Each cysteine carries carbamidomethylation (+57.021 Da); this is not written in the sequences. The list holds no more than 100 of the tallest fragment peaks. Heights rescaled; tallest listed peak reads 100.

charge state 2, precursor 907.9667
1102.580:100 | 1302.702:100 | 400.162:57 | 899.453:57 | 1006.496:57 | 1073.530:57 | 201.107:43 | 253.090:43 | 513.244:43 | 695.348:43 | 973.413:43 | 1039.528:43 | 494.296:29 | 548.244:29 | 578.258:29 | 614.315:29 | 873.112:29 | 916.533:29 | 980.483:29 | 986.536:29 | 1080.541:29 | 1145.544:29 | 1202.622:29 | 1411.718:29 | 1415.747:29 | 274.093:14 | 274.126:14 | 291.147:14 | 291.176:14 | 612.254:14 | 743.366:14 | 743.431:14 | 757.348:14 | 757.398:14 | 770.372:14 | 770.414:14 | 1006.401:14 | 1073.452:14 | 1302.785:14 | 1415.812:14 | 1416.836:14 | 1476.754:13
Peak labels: 1102.580: y12, 1302.702: y14, 400.162: b3, 899.453: precursor-NH3(2+), 253.090: b2, 513.244: b4, 695.348: b6-H2O, 1415.747: y15, 757.398: y8-NH3, 770.372: b7
Peptide: DHFLTVGEAADGVVIGSK
Est. probability: 0.90
Other possibilities: nothing close
Modified residues: none; Molecular formula: C80H127N21O27; Error: -1.2 ppm; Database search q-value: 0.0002; Residues the ladder does not order: D1-H2, T5-V6, E8-K18

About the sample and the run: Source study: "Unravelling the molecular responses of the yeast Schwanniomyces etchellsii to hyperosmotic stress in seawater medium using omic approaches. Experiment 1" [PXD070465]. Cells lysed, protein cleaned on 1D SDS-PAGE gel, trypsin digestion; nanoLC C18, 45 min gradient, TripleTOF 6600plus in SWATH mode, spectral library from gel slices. Digested with trypsin. The instrument in this experiment was TripleTOF 6600+.